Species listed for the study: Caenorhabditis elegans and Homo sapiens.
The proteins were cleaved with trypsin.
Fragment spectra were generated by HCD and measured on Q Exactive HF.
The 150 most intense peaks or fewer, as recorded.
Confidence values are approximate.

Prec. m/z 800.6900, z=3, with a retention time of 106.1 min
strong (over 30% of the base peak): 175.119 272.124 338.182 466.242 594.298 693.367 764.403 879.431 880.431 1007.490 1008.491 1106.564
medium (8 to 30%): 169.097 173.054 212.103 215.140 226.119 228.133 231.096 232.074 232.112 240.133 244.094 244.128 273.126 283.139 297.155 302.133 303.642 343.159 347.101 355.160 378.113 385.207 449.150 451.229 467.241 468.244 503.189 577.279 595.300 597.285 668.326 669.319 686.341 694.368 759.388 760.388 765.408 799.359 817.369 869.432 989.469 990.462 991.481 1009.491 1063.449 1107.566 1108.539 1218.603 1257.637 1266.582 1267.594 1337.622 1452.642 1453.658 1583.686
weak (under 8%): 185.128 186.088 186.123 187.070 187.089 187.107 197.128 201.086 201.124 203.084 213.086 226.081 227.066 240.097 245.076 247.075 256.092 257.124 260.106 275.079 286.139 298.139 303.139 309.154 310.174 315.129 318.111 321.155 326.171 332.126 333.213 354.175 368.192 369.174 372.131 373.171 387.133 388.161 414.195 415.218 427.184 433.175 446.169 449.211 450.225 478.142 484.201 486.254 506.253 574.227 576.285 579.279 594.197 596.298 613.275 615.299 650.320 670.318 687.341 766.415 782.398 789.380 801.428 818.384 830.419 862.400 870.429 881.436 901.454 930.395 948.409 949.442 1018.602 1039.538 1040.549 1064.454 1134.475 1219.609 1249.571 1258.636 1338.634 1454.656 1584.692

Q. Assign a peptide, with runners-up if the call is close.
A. DGVLTEAMMDAC[Carbamidomethyl]VQDAVQQYR (high, 99%)

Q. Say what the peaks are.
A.
mz,ion
173.054,b2
175.119,y1
187.070,int. DA
197.128,int. LT-H2O
201.086,int. EA
203.084,int. AM
213.086,int. TE-H2O
215.140,int. LT
228.133,int. VQ
231.096,int. TE
232.074,int. AC[Carbamidomethyl]
232.112,int. C[Carbamidomethyl]V-CO
244.094,int. QD
244.128,a3
247.075,int. MD
257.124,int. QQ
260.106,int. C[Carbamidomethyl]V
272.124,b3
273.126,b3 isotope
286.139,int. DAV
302.133,int. TEA
303.139,int. TEA isotope
315.129,int. QDA
318.111,int. MDA
321.155,y2-NH3
332.126,int. EAM
338.182,y2
343.159,int. VQD
347.101,int. DAC[Carbamidomethyl]
378.113,int. MMD
385.207,b4
388.161,int. C[Carbamidomethyl]VQ
414.195,int. VQDA
415.218,int. LTEA
433.175,int. TEAM
446.169,int. DAC[Carbamidomethyl]V
449.150,int. AMMD
449.211,y3-NH3
466.242,y3
467.241,y3 isotope
468.244,b5-H2O
478.142,int. MDAC[Carbamidomethyl]
486.254,b5
503.189,int. C[Carbamidomethyl]VQD
576.285,y4-H2O
577.279,y4-NH3
594.298,y4
595.300,y4 isotope
596.298,y4 2nd isotope
597.285,b6-H2O
615.299,b6
668.326,b7-H2O
669.319,y11²⁺
686.341,b7
687.341,b7 isotope
693.367,y5
694.368,y5 isotope
764.403,y6
765.408,y6 isotope
766.415,y6 2nd isotope
789.380,a8
817.369,b8
862.400,y7-NH3
879.431,y7
880.431,y7 isotope
881.436,y7 2nd isotope
930.395,b9-H2O
948.409,b9
989.469,y8-H2O
990.462,y8-NH3
1007.490,y8
1008.491,y8 isotope
1009.491,y8 2nd isotope
1063.449,b10
1064.454,b10 isotope
1106.564,y9
1107.566,y9 isotope
1134.475,b11
1249.571,y10-NH3
1266.582,y10
1267.594,y10 isotope
1337.622,y11
1338.634,y11 isotope
1452.642,y12
1453.658,y12 isotope
1454.656,y12 2nd isotope
1583.686,y13
1584.692,y13 isotope

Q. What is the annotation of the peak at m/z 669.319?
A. That peak, m/z 669.319, is y11²⁺: the last 11 residues (ACVQDAVQQYR), charge 2+.

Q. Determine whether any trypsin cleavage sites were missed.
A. Count: 0.

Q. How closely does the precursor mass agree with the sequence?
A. The mass error is -3.1 ppm, as the calculated m/z is 800.6925.